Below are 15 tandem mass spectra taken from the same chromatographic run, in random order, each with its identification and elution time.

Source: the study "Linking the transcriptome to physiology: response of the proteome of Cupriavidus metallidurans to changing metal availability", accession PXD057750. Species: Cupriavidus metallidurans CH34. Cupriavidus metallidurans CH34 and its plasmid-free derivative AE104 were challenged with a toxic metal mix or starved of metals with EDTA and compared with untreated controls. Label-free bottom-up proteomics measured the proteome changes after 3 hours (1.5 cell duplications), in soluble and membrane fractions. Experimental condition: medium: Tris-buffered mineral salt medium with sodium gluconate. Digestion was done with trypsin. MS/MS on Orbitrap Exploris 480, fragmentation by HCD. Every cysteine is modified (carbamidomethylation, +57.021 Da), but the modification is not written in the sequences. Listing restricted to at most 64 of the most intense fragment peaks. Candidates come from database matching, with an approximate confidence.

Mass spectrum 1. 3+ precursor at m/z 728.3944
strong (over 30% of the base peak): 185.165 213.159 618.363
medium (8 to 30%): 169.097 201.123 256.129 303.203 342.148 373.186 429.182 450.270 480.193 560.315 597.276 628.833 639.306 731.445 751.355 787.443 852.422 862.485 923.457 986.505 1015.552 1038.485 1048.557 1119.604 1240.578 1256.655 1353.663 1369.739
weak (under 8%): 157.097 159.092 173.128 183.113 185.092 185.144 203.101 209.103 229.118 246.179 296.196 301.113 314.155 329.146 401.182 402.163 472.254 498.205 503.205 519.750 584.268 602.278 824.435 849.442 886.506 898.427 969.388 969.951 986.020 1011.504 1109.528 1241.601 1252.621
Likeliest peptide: IVTTANDVIHAWMIPAFGVK (confidence 0.99)
Interpreted peaks:
| m/z | ion |
|---|---|
| 246.179 | y2 |
| 303.203 | y3 |
| 450.270 | y4 |
| 618.363 | y6 |
| 731.445 | y7 |
| 862.485 | y8 |
| 1048.557 | y9 |
| 1119.604 | y10 |
| 560.315 | y10^2 |
| 1256.655 | y11 |
| 628.833 | y11^2 |
| 1369.739 | y12 |
| 849.442 | y15^2 |
| 986.020 | y18^2 |
| 213.159 | b2 |
| 296.196 | b3-18 |
| 185.165 | a2 |
| 157.097 | int. GV |
| 169.097 | int. PA |
| 173.128 | int. VT-28 |
| 183.113 | int. VT-18 |
| 185.092 | int. TT-18 |
| 201.123 | int. VT |
| 203.101 | int. TT |
| 209.103 | int. HA |
| 301.113 | int. AND |
| 329.146 | int. NDV |
| 373.186 | int. PAFG |
| 402.163 | int. TAND |
| 472.254 | int. PAFGV |
| 159.092 | immonium W |
RT (min): 141.6

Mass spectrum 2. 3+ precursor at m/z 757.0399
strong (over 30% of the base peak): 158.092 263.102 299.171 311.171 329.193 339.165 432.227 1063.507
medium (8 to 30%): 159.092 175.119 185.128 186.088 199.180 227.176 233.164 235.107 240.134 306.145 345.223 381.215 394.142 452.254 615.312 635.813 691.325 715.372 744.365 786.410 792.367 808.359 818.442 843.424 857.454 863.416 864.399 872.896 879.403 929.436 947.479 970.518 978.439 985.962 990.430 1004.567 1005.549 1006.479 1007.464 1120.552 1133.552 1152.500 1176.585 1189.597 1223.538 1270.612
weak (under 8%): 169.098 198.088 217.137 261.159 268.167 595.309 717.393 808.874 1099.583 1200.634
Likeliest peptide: NALLIECGQHWETSAVDVAR (confidence 0.99)
Interpreted peaks:
| m/z | ion |
|---|---|
| 175.119 | y1 |
| 345.223 | y3 |
| 717.393 | y7 |
| 818.442 | y8 |
| 947.479 | y9 |
| 1133.552 | y10 |
| 1270.612 | y11 |
| 635.813 | y11^2 |
| 808.359 | y14^2 |
| 872.896 | y15^2 |
| 929.436 | y16^2 |
| 985.962 | y17^2 |
| 186.088 | b2 |
| 299.171 | b3 |
| 691.325 | y12-17^2 |
| 158.092 | a2 |
| 159.092 | immonium W |
Looks chimeric with: SAFLMTEPAVASSDATNIECR, 3+, precursor 757.35. Ions: b3 306.145, y6 792.367, y10 1152.500, y11 1223.538
RT (min): 95.0

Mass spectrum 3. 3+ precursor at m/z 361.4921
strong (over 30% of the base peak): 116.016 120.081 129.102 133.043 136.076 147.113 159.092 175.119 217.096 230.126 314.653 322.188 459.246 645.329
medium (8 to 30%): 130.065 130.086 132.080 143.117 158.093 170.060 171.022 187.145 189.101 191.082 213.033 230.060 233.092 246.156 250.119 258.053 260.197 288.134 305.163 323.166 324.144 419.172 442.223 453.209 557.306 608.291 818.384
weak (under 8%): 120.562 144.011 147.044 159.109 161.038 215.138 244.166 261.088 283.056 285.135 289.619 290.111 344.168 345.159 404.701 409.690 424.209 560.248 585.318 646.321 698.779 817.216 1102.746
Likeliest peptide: CNYWHFR (confidence 0.99)
Interpreted peaks:
| m/z | ion |
|---|---|
| 175.119 | y1 |
| 322.188 | y2 |
| 459.246 | y3 |
| 230.126 | y3^2 |
| 645.329 | y4 |
| 323.166 | y4^2 |
| 404.701 | y5^2 |
| 158.093 | y1-17 |
| 305.163 | y2-17 |
| 442.223 | y3-17 |
| 314.653 | y4-17^2 |
| 453.209 | y6-17^2 |
| 258.053 | b2-17 |
| 133.043 | a1 |
| 285.135 | int. HF |
| 324.144 | int. WH |
| 120.081 | immonium F |
| 136.076 | immonium Y |
| 159.092 | immonium W |
RT (min): 48.4

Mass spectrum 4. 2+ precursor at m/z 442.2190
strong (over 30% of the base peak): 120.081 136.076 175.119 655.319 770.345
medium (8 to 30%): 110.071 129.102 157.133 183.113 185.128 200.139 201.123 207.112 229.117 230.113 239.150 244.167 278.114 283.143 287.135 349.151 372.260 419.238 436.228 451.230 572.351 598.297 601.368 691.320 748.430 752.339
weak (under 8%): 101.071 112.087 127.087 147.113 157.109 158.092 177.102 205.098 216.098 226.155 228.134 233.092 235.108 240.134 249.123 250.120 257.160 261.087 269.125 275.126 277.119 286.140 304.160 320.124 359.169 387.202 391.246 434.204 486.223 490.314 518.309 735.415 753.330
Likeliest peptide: LDGFFER (confidence 0.99)
Interpreted peaks:
| m/z | ion |
|---|---|
| 175.119 | y1 |
| 304.160 | y2 |
| 451.230 | y3 |
| 598.297 | y4 |
| 655.319 | y5 |
| 770.345 | y6 |
| 229.117 | b2 |
| 286.140 | b3 |
| 157.109 | y1-18 |
| 158.092 | y1-17 |
| 287.135 | y2-17 |
| 434.204 | y3-17 |
| 752.339 | y6-18 |
| 201.123 | a2 |
| 177.102 | int. GF-28 |
| 205.098 | int. GF |
| 249.123 | int. FE-28 |
| 277.119 | int. FE |
| 320.124 | int. DGF |
| 112.087 | immonium R-17 |
| 120.081 | immonium F |
RT (min): 63.8

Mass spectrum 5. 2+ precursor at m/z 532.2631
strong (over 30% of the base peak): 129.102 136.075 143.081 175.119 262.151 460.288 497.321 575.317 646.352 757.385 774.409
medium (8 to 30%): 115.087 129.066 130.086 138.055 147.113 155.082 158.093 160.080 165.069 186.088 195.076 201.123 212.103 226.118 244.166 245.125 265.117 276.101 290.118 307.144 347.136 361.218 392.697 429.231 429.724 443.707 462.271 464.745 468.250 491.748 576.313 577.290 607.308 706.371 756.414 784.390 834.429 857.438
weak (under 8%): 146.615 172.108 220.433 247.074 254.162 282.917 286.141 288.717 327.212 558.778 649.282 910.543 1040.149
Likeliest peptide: AAM(ox)QADVVSR (confidence 0.99)
Interpreted peaks:
| m/z | ion |
|---|---|
| 175.119 | y1 |
| 262.151 | y2 |
| 361.218 | y3 |
| 460.288 | y4 |
| 575.317 | y5 |
| 646.352 | y6 |
| 774.409 | y7 |
| 143.081 | b2 |
| 290.118 | b3 |
| 158.093 | y1-17 |
| 245.125 | y2-17 |
| 757.385 | y7-17 |
| 226.118 | b3-64 |
| 115.087 | a2 |
| 276.101 | int. M(ox)Q |
| 286.141 | int. ADV |
| 347.136 | int. AM(ox)Q |
RT (min): 23.0

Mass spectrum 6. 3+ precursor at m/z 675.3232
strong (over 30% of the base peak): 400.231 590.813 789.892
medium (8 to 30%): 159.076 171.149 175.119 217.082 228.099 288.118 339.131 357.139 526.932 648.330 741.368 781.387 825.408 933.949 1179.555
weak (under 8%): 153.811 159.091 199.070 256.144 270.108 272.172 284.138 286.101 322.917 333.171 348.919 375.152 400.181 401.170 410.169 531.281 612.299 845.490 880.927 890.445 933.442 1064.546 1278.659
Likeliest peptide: ASSEAPWDGGGQIRPDQPR (confidence 0.99)
Interpreted peaks:
| m/z | ion |
|---|---|
| 175.119 | y1 |
| 272.172 | y2 |
| 400.231 | y3 |
| 612.299 | y5 |
| 590.813 | y11^2 |
| 648.330 | y12^2 |
| 741.368 | y13^2 |
| 789.892 | y14^2 |
| 825.408 | y15^2 |
| 933.442 | y17^2 |
| 159.076 | b2 |
| 375.152 | b4 |
| 781.387 | y14-17^2 |
| 880.927 | y16-18^2 |
| 228.099 | b3-18 |
| 357.139 | b4-18 |
| 199.070 | int. SE-18 |
| 217.082 | int. SE |
| 256.144 | int. PW-28 |
| 270.108 | int. SEA-18 |
| 284.138 | int. PW |
| 288.118 | int. SEA |
| 159.091 | immonium W |
| 933.949 | y17^2 iso1 |
RT (min): 52.4

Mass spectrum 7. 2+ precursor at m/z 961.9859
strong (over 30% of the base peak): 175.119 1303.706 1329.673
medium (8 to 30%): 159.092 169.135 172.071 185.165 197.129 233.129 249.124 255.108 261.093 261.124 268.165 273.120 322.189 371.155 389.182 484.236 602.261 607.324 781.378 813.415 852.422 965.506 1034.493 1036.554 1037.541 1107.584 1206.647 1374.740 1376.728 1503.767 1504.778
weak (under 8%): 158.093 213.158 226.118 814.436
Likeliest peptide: GNTFEAPVAALASSGVEFR (confidence 0.99)
Interpreted peaks:
| m/z | ion |
|---|---|
| 175.119 | y1 |
| 322.189 | y2 |
| 607.324 | y5 |
| 781.378 | y7 |
| 852.422 | y8 |
| 965.506 | y9 |
| 1036.554 | y10 |
| 1107.584 | y11 |
| 1206.647 | y12 |
| 1303.706 | y13 |
| 1374.740 | y14 |
| 1503.767 | y15 |
| 172.071 | b2 |
| 273.120 | b3 |
| 158.093 | y1-17 |
| 255.108 | b3-18 |
| 602.261 | b6-18 |
| 169.135 | int. PV-28 |
| 197.129 | int. PV |
| 249.124 | int. TF |
| 268.165 | int. APV |
| 1504.778 | y15 iso1 |
RT (min): 116.4

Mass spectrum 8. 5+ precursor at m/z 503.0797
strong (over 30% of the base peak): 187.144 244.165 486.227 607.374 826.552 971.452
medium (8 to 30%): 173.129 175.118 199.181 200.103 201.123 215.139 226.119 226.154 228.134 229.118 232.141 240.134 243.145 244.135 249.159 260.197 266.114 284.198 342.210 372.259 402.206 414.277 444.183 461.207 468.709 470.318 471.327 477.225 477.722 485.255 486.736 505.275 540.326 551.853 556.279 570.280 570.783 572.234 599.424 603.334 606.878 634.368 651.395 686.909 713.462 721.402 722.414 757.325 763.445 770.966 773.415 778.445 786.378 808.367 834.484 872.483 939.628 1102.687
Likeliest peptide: TIGRDDQQGPAAAQYIINKVKPK (confidence 0.99)
Interpreted peaks:
| m/z | ion |
|---|---|
| 244.165 | y2 |
| 372.259 | y3 |
| 471.327 | y4 |
| 599.424 | y5 |
| 713.462 | y6 |
| 826.552 | y7 |
| 939.628 | y8 |
| 470.318 | y8^2 |
| 1102.687 | y9 |
| 551.853 | y9^2 |
| 651.395 | y11^2 |
| 686.909 | y12^2 |
| 770.966 | y14^2 |
| 215.139 | b2 |
| 786.378 | b7 |
| 971.452 | b9 |
| 486.227 | b9^2 |
| 570.280 | b11^2 |
| 226.154 | y2-18 |
| 607.374 | y10-17^2 |
| 477.225 | b9-18^2 |
| 477.722 | b9-17^2 |
| 187.144 | a2 |
| 200.103 | int. AQ |
| 226.119 | int. GPA |
| 228.134 | int. IN |
| 240.134 | int. PAA |
| 243.145 | int. NK |
| 342.210 | int. NKV |
| 444.183 | int. GRDD |
| 570.783 | b11^2 iso1 |
RT (min): 76.3

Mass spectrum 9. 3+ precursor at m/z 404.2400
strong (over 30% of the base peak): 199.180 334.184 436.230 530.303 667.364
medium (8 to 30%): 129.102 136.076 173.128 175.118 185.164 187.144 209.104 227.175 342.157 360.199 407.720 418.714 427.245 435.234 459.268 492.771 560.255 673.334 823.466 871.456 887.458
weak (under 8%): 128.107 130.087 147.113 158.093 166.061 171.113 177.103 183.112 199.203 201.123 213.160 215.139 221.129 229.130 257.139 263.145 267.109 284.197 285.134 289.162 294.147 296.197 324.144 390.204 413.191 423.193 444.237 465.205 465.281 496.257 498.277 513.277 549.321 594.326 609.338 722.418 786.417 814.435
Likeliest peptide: LLIGFHAVNAR (confidence 0.99)
Interpreted peaks:
| m/z | ion |
|---|---|
| 175.118 | y1 |
| 360.199 | y3 |
| 459.268 | y4 |
| 530.303 | y5 |
| 667.364 | y6 |
| 334.184 | y6^2 |
| 814.435 | y7 |
| 407.720 | y7^2 |
| 871.456 | y8 |
| 436.230 | y8^2 |
| 492.771 | y9^2 |
| 549.321 | y10^2 |
| 227.175 | b2 |
| 158.093 | y1-17 |
| 229.130 | y2-17 |
| 513.277 | y5-17 |
| 257.139 | y5-17^2 |
| 199.180 | a2 |
| 171.113 | int. IG |
| 209.104 | int. HA |
| 284.197 | int. LIG |
| 285.134 | int. FH |
| 342.157 | int. GFH |
| 413.191 | int. GFHA |
RT (min): 71.5

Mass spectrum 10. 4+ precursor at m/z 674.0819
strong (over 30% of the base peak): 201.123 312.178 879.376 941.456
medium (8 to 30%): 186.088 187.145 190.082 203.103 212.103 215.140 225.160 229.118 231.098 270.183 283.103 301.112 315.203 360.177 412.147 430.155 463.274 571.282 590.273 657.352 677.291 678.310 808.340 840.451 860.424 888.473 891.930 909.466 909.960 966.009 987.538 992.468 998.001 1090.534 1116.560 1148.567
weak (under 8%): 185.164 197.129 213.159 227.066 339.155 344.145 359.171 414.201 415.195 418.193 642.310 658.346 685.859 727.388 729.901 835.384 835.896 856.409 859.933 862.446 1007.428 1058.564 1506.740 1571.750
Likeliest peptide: AVVEDGQIVIRPM(ox)NYLAMSYDHR (confidence 0.99)
Interpreted peaks:
| m/z | ion |
|---|---|
| 312.178 | y2 |
| 590.273 | y4 |
| 677.291 | y5 |
| 339.155 | y5^2 |
| 808.340 | y6 |
| 879.376 | y7 |
| 992.468 | y8 |
| 835.384 | y13^2 |
| 891.930 | y14^2 |
| 941.456 | y15^2 |
| 998.001 | y16^2 |
| 1090.534 | y18^2 |
| 270.183 | b3 |
| 571.282 | b6 |
| 909.466 | y15-64^2 |
| 301.112 | int. DGQ |
| 344.145 | int. VED |
| 414.201 | int. DGQI |
| 430.155 | int. EDGQ |
| 909.960 | y15-64^2 iso1 |
RT (min): 97.5

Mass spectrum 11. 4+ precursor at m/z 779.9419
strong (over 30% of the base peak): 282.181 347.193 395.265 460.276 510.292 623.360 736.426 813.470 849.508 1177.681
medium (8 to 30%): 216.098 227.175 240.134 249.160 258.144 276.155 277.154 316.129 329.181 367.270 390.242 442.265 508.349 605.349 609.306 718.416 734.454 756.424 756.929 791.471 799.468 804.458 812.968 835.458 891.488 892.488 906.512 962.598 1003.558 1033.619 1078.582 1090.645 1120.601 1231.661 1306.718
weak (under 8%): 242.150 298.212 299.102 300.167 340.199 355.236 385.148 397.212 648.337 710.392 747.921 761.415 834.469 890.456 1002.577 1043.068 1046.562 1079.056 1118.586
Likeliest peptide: IPAILDPNGPGGKPLALWESGAILLYLAEK (confidence 0.99)
Interpreted peaks:
| m/z | ion |
|---|---|
| 276.155 | y2 |
| 347.193 | y3 |
| 460.276 | y4 |
| 736.426 | y6 |
| 849.508 | y7 |
| 962.598 | y8 |
| 1033.619 | y9 |
| 1090.645 | y10 |
| 1177.681 | y11 |
| 1306.718 | y12 |
| 710.392 | y20^3 |
| 282.181 | b3 |
| 395.265 | b4 |
| 508.349 | b5 |
| 834.469 | b8 |
| 891.488 | b9 |
| 756.424 | b16^2 |
| 812.968 | b17^2 |
| 258.144 | y2-18 |
| 329.181 | y3-18 |
| 442.265 | y4-18 |
| 718.416 | y6-18 |
| 747.921 | b16-17^2 |
| 804.458 | b17-17^2 |
| 367.270 | a4 |
| 216.098 | int. SGA |
| 227.175 | int. IL |
| 242.150 | int. GAI |
| 249.160 | int. LY-28 |
| 277.154 | int. LY |
| 298.212 | int. AIL |
| 316.129 | int. WE |
| 340.199 | int. PGGK |
| 355.236 | int. GAIL |
| 510.292 | int. PAILD |
| 756.929 | b16^2 iso1 |
RT (min): 173.2

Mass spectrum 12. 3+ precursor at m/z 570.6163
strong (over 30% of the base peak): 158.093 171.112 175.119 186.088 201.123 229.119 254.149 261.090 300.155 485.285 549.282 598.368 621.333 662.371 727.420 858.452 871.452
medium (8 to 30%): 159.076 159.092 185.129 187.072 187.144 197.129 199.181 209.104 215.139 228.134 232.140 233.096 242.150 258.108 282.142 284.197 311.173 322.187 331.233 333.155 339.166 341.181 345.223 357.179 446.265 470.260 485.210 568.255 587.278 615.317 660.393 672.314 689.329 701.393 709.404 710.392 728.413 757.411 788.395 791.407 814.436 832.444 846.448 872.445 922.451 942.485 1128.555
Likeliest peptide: FGQEVAGVMELGM(ox)LGR (confidence 0.99)
Interpreted peaks:
| m/z | ion |
|---|---|
| 175.119 | y1 |
| 232.140 | y2 |
| 345.223 | y3 |
| 549.282 | y5 |
| 662.371 | y6 |
| 791.407 | y7 |
| 922.451 | y8 |
| 333.155 | b3 |
| 689.329 | b7 |
| 788.395 | b8 |
| 158.093 | y1-17 |
| 485.285 | y5-64 |
| 598.368 | y6-64 |
| 858.452 | y8-64 |
| 228.134 | int. VAG |
| 300.155 | int. EVA |
| 339.166 | int. QEV-18 |
| 357.179 | int. QEV |
RT (min): 112.4

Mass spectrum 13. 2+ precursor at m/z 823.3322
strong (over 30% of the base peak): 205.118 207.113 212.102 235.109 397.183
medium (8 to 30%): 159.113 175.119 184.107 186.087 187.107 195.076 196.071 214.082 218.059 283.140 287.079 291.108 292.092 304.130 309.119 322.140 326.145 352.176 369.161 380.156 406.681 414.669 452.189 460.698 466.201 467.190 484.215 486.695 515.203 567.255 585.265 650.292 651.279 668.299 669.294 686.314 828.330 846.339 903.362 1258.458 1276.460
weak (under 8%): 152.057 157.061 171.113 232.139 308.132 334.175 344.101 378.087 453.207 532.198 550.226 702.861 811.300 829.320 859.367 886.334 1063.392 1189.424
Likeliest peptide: NPNASTTCGCGSSFSV (confidence 0.99)
Interpreted peaks:
| m/z | ion |
|---|---|
| 205.118 | y2 |
| 212.102 | b2 |
| 326.145 | b3 |
| 397.183 | b4 |
| 484.215 | b5 |
| 585.265 | b6 |
| 686.314 | b7 |
| 846.339 | b8 |
| 903.362 | b9 |
| 1063.392 | b10 |
| 187.107 | y2-18 |
| 334.175 | y3-18 |
| 195.076 | b2-17 |
| 308.132 | b3-18 |
| 309.119 | b3-17 |
| 380.156 | b4-17 |
| 466.201 | b5-18 |
| 467.190 | b5-17 |
| 567.255 | b6-18 |
| 668.299 | b7-18 |
| 828.330 | b8-18 |
| 829.320 | b8-17 |
| 886.334 | b9-17 |
| 1276.460 | b13-18 |
| 184.107 | a2 |
| 186.087 | int. NA |
| 207.113 | int. SF-28 |
| 218.059 | int. CG |
| 235.109 | int. SF |
| 283.140 | int. PNA |
| 304.130 | int. SSF-18 |
| 322.140 | int. SSF |
| 378.087 | int. CGC |
RT (min): 55.6

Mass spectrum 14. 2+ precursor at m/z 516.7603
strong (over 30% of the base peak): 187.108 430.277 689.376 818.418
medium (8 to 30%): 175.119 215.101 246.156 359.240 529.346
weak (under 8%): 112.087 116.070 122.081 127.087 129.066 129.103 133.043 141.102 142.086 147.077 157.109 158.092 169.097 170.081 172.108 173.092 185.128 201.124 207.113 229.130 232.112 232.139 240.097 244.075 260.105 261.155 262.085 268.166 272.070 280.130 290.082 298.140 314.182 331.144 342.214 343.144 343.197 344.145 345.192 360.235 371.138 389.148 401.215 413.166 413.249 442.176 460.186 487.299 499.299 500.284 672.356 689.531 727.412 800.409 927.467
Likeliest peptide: DVECVALAR (confidence 0.99)
Interpreted peaks:
| m/z | ion |
|---|---|
| 175.119 | y1 |
| 246.156 | y2 |
| 359.240 | y3 |
| 430.277 | y4 |
| 529.346 | y5 |
| 689.376 | y6 |
| 345.192 | y6^2 |
| 818.418 | y7 |
| 215.101 | b2 |
| 344.145 | b3 |
| 157.109 | y1-18 |
| 158.092 | y1-17 |
| 229.130 | y2-17 |
| 342.214 | y3-17 |
| 413.249 | y4-17 |
| 672.356 | y6-17 |
| 800.409 | y7-18 |
| 187.108 | a2 |
| 185.128 | int. AL |
| 232.112 | int. CV-28 |
| 260.105 | int. CV |
| 262.085 | int. EC-28 |
| 272.070 | int. EC-18 |
| 290.082 | int. EC |
| 331.144 | int. CVA |
| 371.138 | int. VEC-18 |
| 389.148 | int. VEC |
| 460.186 | int. ECVA |
| 112.087 | immonium R-17 |
| 133.043 | immonium C(cam) |
RT (min): 45.8

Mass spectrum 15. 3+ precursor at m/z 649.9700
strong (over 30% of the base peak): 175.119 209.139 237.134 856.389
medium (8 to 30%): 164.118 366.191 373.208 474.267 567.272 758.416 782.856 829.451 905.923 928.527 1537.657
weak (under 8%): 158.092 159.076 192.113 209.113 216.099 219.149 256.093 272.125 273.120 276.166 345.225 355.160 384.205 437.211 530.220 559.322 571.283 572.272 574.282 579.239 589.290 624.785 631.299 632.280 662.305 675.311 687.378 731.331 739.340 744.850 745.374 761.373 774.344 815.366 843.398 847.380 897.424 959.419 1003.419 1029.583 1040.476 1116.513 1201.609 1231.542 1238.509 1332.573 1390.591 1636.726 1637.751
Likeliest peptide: HVFSQTDICDRDALDR (confidence 0.99)
Interpreted peaks:
| m/z | ion |
|---|---|
| 175.119 | y1 |
| 474.267 | y4 |
| 589.290 | y5 |
| 567.272 | y9^2 |
| 624.785 | y10^2 |
| 675.311 | y11^2 |
| 739.340 | y12^2 |
| 782.856 | y13^2 |
| 856.389 | y14^2 |
| 905.923 | y15^2 |
| 237.134 | b2 |
| 384.205 | b3 |
| 815.366 | b7 |
| 158.092 | y1-17 |
| 273.120 | y2-17 |
| 571.283 | y5-18 |
| 572.272 | y5-17 |
| 843.398 | y7-17 |
| 1003.419 | y8-17 |
| 1116.513 | y9-17 |
| 1231.542 | y10-17 |
| 1332.573 | y11-17 |
| 774.344 | y13-17^2 |
| 847.380 | y14-18^2 |
| 366.191 | b3-18 |
| 209.139 | a2 |
| 216.099 | int. SQ |
Looks chimeric with: VGDTVAAQVDAVR, 2+, precursor 650.85. Ions: b3 272.125, y3 345.225, y5 559.322, y6 687.378, y7 758.416, y8 829.451, y9 928.527, y12 1201.609
RT (min): 49.6